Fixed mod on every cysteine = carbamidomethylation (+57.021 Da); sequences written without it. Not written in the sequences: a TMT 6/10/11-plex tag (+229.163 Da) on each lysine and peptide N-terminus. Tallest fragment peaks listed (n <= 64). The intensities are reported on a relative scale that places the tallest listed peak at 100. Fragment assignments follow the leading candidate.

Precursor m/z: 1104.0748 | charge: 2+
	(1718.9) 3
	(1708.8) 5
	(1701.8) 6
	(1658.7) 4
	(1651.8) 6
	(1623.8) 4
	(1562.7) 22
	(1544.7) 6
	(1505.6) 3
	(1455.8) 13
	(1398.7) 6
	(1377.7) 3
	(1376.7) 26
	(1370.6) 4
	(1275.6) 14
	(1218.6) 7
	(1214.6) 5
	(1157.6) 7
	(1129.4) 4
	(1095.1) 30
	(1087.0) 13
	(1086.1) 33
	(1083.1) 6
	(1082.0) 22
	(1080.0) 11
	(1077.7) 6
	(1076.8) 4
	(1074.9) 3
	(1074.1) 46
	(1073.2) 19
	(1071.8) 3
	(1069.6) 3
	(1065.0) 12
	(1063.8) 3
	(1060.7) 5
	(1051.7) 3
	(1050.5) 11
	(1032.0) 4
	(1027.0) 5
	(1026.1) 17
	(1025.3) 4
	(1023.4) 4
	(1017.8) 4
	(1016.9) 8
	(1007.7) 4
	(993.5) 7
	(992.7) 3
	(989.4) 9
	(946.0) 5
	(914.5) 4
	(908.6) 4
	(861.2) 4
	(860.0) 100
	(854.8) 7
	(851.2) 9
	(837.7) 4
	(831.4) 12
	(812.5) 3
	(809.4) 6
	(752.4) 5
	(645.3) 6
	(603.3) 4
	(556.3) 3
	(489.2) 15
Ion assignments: 489.2 b3+; 556.3 y6+; 645.3 b4+; 752.4 y8+; 809.4 y9+; 831.4 b6+; 851.2 y19-H2O++; 860.0 y19++; 914.5 b7-H2O+; 946.0 y21++; 989.4 b8+; 993.5 y11+; 1016.9 b21++; 1050.5 y12+; 1069.6 b9-NH3+; 1095.1 parent-H2O++; 1157.6 b10+; 1214.6 b11+; 1218.6 y14+; 1275.6 y15+; 1370.6 a13+; 1376.7 y16+; 1377.7 y16+ M+1; 1398.7 b13+; 1455.8 b14+; 1544.7 y18-H2O+; 1562.7 y18+; 1623.8 a16+; 1651.8 b16+; 1701.8 y19-NH3+; 1708.8 b17+; 1718.9 y19+
Likeliest peptide: SGDRGETGPAGP[Oxidation]AGPVGPVGAR
Confidence: likely, 75%
Next best: anything else, unlikely, 25%
Precursor neutral mass: 2206.135 Da

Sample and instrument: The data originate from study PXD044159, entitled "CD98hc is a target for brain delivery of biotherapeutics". The sample comes from Homo sapiens. Peptides were generated by digestion with trypsin. Mass spectrometer Orbitrap Fusion, fragmentation CID. Fragment tolerance: 0.5 m/z.